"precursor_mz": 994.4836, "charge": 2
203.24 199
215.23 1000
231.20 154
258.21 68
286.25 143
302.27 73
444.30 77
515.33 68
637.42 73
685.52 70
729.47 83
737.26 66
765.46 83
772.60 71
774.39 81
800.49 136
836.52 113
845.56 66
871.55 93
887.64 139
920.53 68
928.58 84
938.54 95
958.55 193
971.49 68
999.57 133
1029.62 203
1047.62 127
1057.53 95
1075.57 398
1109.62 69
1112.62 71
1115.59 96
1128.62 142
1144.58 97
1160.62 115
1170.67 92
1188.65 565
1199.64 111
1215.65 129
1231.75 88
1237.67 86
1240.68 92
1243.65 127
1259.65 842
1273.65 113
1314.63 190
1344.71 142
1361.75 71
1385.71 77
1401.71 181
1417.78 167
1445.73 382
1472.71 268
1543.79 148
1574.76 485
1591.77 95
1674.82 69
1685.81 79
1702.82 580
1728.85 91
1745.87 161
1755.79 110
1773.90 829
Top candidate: MVAAADSLYH(ox)LAWEQAPV
How sure: 0.50
Competing matches: M(ox)VAAADSLYHLAWEQAPV, 0.45
The doubt is over which residue is modified.
From protein: ADP-ribosylhydrolase ARH1-like isoform X1 (LOC110078575, A0A6J0TQX5)
Location: 345-362
Taxon: Pogona vitticeps
Measured neutral mass: 1986.953 Da
Ion assignments for the leading candidate: 215.23 is y2+ | 286.25 is y3+ | 729.47 is y6+ | 800.49 is y7+ | 231.20 is b2+ | 302.27 is b3+ | 444.30 is b5+ | 1075.57 is b10+ | 1188.65 is b11+ | 1259.65 is b12+ | 1445.73 is b13+ | 1574.76 is b14+ | 1702.82 is b15+ | 1773.90 is b16+ | 887.64 is b16++ | 1057.53 is b10-H2O+ | 1170.67 is b11-H2O+ | 1685.81 is b15-NH3+ | 1755.79 is b16-H2O+ | 203.24 is a2+ | 1160.62 is a11+ | 1417.78 is a13+ | 1674.82 is a15+ | 1745.87 is a16+

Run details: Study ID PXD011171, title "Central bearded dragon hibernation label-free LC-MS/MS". The biological source of the sample is Pogona vitticeps. The peptides come from proteins digested with trypsin. The instrument in this experiment was Orbitrap Fusion Lumos. Fragment m/z values are accurate only to about 0.5.